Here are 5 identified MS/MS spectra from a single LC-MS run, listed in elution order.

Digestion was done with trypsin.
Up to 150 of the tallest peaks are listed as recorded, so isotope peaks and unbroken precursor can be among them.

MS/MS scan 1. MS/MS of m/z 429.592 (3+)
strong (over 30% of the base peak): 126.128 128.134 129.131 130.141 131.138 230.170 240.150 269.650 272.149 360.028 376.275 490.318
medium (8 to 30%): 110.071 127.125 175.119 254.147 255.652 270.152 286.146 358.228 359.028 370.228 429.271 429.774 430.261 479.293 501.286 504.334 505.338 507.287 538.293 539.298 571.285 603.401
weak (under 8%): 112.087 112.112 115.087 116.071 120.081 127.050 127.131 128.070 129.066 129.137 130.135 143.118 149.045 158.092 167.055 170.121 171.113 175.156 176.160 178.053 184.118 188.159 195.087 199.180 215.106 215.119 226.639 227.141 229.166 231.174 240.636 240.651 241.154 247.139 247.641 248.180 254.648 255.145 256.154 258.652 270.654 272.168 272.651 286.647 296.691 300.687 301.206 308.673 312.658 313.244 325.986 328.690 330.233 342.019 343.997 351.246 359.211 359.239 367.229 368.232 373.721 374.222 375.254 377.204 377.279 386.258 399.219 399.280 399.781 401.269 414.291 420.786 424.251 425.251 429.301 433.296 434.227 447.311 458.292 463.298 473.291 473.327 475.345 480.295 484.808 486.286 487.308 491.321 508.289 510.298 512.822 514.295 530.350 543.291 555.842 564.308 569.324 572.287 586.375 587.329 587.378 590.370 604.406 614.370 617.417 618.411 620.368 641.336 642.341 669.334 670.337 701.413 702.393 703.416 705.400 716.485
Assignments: y1+ +K[TMT6plex] (376.275); y2+ +A (447.311); y3+ +G (504.334); y4+ +L (617.417); b1+ +[TMT6plex]-H (367.229); b1++ (184.118); b2+ +G (424.251); b3+ +N (538.293); b3++ (269.650); b4+ +M (669.334); y2-H2O+ (429.301); y3-NH3+ (487.308); a3+ (510.298); a4+ (641.336); imm H (110.071); intact tag (230.170); reporter (126.128); reporter (127.125); reporter (127.131); reporter (128.134); reporter (129.131); reporter (129.137); reporter (130.135); reporter (130.141); reporter (131.138); intact tag M+1 (231.174); b3++ M+1 (270.152); b3++ M+2 (270.654); b1+ M+1 (368.232); y1+ M+1 (377.279); b2+ M+1 (425.251); y3+ M+1 (505.338); b3+ M+1 (539.298); a4+ M+1 (642.341); b4+ M+1 (670.337)
Proposed peptide: [TMT6plex]-HGNMLGAK[TMT6plex] with an M+1 precursor [90%]
Monoisotopic mass: 1284.7378 Da
Order not fixed by the main ion series: none

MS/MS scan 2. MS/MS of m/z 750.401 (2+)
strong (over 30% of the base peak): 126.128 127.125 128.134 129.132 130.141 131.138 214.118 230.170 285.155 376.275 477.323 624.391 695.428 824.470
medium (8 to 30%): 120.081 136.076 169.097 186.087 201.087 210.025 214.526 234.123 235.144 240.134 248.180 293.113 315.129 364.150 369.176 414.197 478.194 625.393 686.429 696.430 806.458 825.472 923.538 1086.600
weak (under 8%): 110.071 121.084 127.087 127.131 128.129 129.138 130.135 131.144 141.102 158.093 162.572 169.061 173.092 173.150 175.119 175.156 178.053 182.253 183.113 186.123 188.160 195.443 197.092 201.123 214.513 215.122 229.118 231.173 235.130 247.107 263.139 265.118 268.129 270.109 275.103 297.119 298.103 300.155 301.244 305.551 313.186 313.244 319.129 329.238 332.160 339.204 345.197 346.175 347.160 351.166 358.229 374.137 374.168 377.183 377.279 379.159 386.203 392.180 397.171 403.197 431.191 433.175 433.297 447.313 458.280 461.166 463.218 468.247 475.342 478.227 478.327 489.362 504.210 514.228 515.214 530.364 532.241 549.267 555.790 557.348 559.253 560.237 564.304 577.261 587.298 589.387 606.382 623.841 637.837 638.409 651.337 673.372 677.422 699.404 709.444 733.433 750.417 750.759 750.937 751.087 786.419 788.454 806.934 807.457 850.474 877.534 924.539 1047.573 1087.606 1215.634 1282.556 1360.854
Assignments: y1+ +K[TMT6plex] (376.275); y2+ +T (477.323); y3+ +F (624.391); y4+ +A (695.428); y5+ +E (824.470); y6+ +V (923.538); y7+ +Y (1086.600); y8+ +E (1215.634); b2+ +VN (214.118); b3+ +A (285.155); b4+ +E (414.197); b5+ +Y (577.261); y3-H2O+ (606.382); y4-H2O+ (677.422); y5-H2O+ (806.458); b2-NH3+ (197.092); b3-NH3+ (268.129); b4-NH3+ (397.171); b5-H2O+ (559.253); b5-NH3+ (560.237); a2+ (186.123); a4+ (386.203); a5+ (549.267); int. NA-CO (158.093); int. AE-CO (173.092); int. NA (186.087); int. AE (201.087); int. VE-CO (201.123); int. VE (229.118); int. YV-CO (235.144); int. YV (263.139); int. EY-CO (265.118); int. EY-H2O (275.103); int. EY (293.113); int. NAE-H2O (297.119); int. VEA (300.155); int. NAE (315.129); int. AEY (364.150); int. EYV-H2O (374.168); int. EYV (392.180); int. AEYV (463.218); int. NAEY (478.194); imm F (120.081); imm Y (136.076); intact tag (230.170); reporter (126.128); reporter (127.125); reporter (127.131); reporter (128.129); reporter (128.134); reporter (129.132); reporter (129.138); reporter (130.135); reporter (130.141); reporter (131.138); reporter (131.144); imm F M+1 (121.084); b2+ M+1 (215.122); intact tag M+1 (231.173); y1+ M+1 (377.279); y2+ M+1 (478.327); y3+ M+1 (625.393); y4+ M+1 (696.430); y5-H2O+ M+1 (807.457); y5+ M+1 (825.472); y6+ M+1 (924.539); y7+ M+1 (1087.606)
Proposed peptide: VNAEYVEAFTK[TMT6plex] [99%]
Monoisotopic mass: 1498.7870 Da
Order not fixed by the main ion series: V1-N2

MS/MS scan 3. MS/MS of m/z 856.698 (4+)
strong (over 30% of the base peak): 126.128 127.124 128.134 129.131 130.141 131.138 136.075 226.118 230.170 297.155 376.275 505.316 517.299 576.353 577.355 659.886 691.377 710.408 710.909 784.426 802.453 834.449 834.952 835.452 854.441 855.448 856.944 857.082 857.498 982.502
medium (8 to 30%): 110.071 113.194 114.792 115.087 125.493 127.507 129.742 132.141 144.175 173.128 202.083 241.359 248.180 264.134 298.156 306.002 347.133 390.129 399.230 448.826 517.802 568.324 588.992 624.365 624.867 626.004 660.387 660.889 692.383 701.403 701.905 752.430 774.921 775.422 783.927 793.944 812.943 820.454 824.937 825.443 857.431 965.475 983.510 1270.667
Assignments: y1+ +K[TMT6plex] (376.275); y2+ +E (505.316); y3+ +A (576.353); y4+ +D (691.377); y5+ +Y (854.441); y6+ +Q (982.502); b8++ (517.299); b10++ +TL (624.365); b11++ +A (659.886); b12++ +T (710.408); b13++ +M[Oxidation] (783.927); b14++ +T (834.449); y6-NH3+ (965.475); b12-H2O++ (701.403); b13-H2O++ (774.921); int. NS (202.083); int. PQ (226.118); int. PQA (297.155); imm Y (136.075); intact tag (230.170); reporter (126.128); reporter (127.124); reporter (128.134); reporter (129.131); reporter (130.141); reporter (131.138); reporter M+1 (132.141); int. PQA M+1 (298.156); b8++ M+1 (517.802); y3+ M+1 (577.355); b10++ M+1 (624.867); b11++ M+1 (660.387); b11++ M+2 (660.889); y4+ M+1 (692.383); b12-H2O++ M+1 (701.905); b12++ M+1 (710.909); b13-H2O++ M+1 (775.422); b13++ M+1 (784.426); b14++ M+1 (834.952); b14++ M+2 (835.452); y5+ M+1 (855.448); y6+ M+1 (983.510)
Proposed peptide: [TMT6plex]-GAPRPLPDTLATM[Oxidation]TPQAYNSIQYDAEK[TMT6plex] with an M+1 precursor [85%] / anything else [15%]
Monoisotopic mass: 3421.7594 Da
Order not fixed by the main ion series: G1-D8, T9-L10, P15-I21

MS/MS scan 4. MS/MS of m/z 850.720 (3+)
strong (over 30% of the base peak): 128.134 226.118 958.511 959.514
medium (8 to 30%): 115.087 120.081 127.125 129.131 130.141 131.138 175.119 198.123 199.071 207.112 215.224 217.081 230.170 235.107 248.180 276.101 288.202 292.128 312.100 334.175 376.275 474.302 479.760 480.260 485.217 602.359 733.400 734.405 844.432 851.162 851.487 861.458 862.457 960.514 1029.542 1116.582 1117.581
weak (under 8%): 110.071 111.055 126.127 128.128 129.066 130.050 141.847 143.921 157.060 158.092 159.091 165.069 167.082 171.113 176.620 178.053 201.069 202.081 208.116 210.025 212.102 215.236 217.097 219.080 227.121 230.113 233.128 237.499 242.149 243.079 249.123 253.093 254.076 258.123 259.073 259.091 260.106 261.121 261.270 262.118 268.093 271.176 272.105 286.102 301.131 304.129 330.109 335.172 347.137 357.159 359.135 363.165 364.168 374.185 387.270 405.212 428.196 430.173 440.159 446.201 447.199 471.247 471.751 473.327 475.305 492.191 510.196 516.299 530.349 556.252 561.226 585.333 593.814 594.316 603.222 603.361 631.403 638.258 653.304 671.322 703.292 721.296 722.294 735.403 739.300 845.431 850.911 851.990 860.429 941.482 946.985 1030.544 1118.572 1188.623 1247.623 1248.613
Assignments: y1+ +R (175.119); y2+ +L (288.202); y3+ +V (387.270); y4+ +S (474.302); y5+ +Q (602.359); y6+ +M (733.400); y7+ +Q (861.458); y8+ +P (958.511); y8++ (479.760); y9+ +A (1029.542); y10+ +S (1116.582); y11+ +M (1247.623); b2+ +SF (235.107); b3+ +G (292.128); b4+ +A (363.165); b5+ +M[Oxidation] (510.196); b6+ +Q (638.258); b7+ +T (739.300); y1-NH3+ (158.092); y2-NH3+ (271.176); y5-NH3+ (585.333); y7-NH3+ (844.432); y8-NH3+ (941.482); y8-NH3++ (471.247); b2-H2O+ (217.097); b5-CH4SO+ (446.201); b5-H2O+ (492.191); b7-H2O+ (721.296); a2+ (207.112); a4+ (335.172); int. GA (129.066); int. PQ-CO (198.123); int. SE-H2O (199.071); int. NS (202.081); int. QT-H2O (212.102); int. SE (217.081); int. AM[Oxidation] (219.080); int. PQ (226.118); int. QT (230.113); int. TF (249.123); int. QM (260.106); int. FN (262.118); int. M[Oxidation]Q (276.101); int. AM[Oxidation]Q (347.137); int. PQM (357.159); int. APQM (428.196); int. PQMQ (485.217); imm F (120.081); reporter (126.127); reporter (127.125); reporter (128.128); reporter (128.134); reporter (129.131); reporter (130.141); reporter (131.138); a2+ M+1 (208.116); int. PQ M+1 (227.121); b4+ M+1 (364.168); y8-NH3++ M+1 (471.751); y4+ M+1 (475.305); y8++ M+1 (480.260); y5+ M+1 (603.361); b7-H2O+ M+1 (722.294); y6+ M+1 (734.405); y6+ M+2 (735.403); y7-NH3+ M+1 (845.431); y7+ M+1 (862.457); y8+ M+1 (959.514); y8+ M+2 (960.514); y9+ M+1 (1030.544); y10+ M+1 (1117.581)
Proposed peptide: SFGAM[Oxidation]QTFNSSEMSAPQMQSVLR [99%]
Monoisotopic mass: 2549.1349 Da
Order not fixed by the main ion series: S1-F2, F8-E12

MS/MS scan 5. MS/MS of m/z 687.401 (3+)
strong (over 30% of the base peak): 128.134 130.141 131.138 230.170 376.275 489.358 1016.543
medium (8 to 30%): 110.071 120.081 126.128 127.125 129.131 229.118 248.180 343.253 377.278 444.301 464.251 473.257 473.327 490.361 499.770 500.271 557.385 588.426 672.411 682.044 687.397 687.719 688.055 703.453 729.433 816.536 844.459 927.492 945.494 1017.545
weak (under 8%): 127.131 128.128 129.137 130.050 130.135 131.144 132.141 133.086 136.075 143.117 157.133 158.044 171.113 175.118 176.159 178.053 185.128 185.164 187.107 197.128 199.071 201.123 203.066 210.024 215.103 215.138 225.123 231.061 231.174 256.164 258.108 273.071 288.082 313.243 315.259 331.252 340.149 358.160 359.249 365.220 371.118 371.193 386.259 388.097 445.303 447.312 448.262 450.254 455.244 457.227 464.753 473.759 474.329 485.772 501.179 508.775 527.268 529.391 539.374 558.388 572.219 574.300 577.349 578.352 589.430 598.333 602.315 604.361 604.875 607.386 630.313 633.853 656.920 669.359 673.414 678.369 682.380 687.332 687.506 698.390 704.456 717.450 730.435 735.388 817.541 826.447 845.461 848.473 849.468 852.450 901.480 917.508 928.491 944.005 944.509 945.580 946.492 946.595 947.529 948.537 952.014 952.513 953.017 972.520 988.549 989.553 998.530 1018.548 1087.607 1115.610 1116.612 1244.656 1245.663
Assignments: y1+ +K[TMT6plex] (376.275); y2+ +L (489.358); y3+ +V (588.426); y4+ +D (703.453); y5+ +L (816.536); y6+ +E (945.580); b1+ +[TMT6plex]-L (343.253); b2+ +T (444.301); b3+ +L (557.385); b4+ +N[Deamidated] (672.411); b5+ +G (729.433); b6+ +D (844.459); b8+ +TA (1016.543); b9+ +V (1115.610); b10+ +E (1244.656); y1-NH3+ (359.249); b3-H2O+ (539.374); b6-H2O+ (826.447); b7-H2O+ (927.492); b8-H2O+ (998.530); a1+ (315.259); a3+ (529.391); a8+ (988.549); prec+++ (687.397); int. AV-CO (143.117); int. AV (171.113); int. DV-CO (187.107); int. TL-H2O (197.128); int. LN[Deamidated]-CO (201.123); int. DV (215.103); int. TL (215.138); int. LN[Deamidated] (229.118); int. N[Deamidated]GD (288.082); int. ELD-H2O (340.149); int. ELD (358.160); int. VELD (457.227); intact tag (230.170); reporter (126.128); reporter (127.125); reporter (127.131); reporter (128.128); reporter (128.134); reporter (129.131); reporter (129.137); reporter (130.135); reporter (130.141); reporter (131.138); reporter (131.144); reporter M+1 (132.141); intact tag M+1 (231.174); y1+ M+1 (377.278); b2+ M+1 (445.303); y2+ M+1 (490.361); b3+ M+1 (558.388); y3+ M+1 (589.430); b4+ M+1 (673.414); y4+ M+1 (704.456); b5+ M+1 (730.435); y5+ M+1 (817.541); b6+ M+1 (845.461); b7-H2O+ M+1 (928.491); a8+ M+1 (989.553); b8+ M+1 (1017.545); b8+ M+2 (1018.548); b9+ M+1 (1116.612); b10+ M+1 (1245.663)
Proposed peptide: [TMT6plex]-LTLN[Deamidated]GDTAVELDVLK[TMT6plex] [99%]
Monoisotopic mass: 2059.1818 Da
Order not fixed by the main ion series: T7-A8